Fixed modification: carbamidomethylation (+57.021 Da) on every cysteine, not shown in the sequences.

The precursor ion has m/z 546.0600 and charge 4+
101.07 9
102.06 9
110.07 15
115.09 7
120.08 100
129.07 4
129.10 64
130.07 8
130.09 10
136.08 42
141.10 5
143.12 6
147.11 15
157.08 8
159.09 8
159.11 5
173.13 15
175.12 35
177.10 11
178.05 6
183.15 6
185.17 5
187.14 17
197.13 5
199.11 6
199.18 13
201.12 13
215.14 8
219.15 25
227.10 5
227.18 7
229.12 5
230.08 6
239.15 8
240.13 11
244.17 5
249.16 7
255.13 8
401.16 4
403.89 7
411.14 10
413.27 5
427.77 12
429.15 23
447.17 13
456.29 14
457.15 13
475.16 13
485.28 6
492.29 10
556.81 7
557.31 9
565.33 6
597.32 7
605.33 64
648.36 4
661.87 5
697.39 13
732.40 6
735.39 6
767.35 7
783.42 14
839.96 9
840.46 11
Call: FVQKLGDALPEEIREPALR, strong, 90%
Chemical formula: C98H161N27O29
Mass error: +7.1 ppm
Protein's organism: Homo sapiens
Neutral mass: 2180.211 Da
Residues whose order the peaks leave open: F1-K4, G6-D7, I13-E15, P16-L18
Interpreted peaks: immonium Q at 101.07; immonium E at 102.06; immonium F at 120.08; y1 at 175.12; a2 at 219.15; y10 3+ at 403.89; y7 2+ at 427.77; y4 at 456.29; y8 2+ at 492.29; y9 2+ at 556.81; y9 2+ 13C at 557.31; y10 2+ at 605.33; y11 2+ at 661.87; y12 2+ at 697.39; y14 2+ at 783.42; y15 2+ at 839.96; y15 2+ 13C at 840.46

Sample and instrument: Biological source: Homo sapiens. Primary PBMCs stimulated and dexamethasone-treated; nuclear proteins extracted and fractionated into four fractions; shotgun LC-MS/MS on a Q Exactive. Sample conditions: material: peripheral blood mononuclear cells; treatment: inflammatory stimulation plus dexamethasone; extract: nuclear proteins; method: Q Exactive LC-MS/MS. Proteolysis: trypsin. Precursor fragmentation: HCD.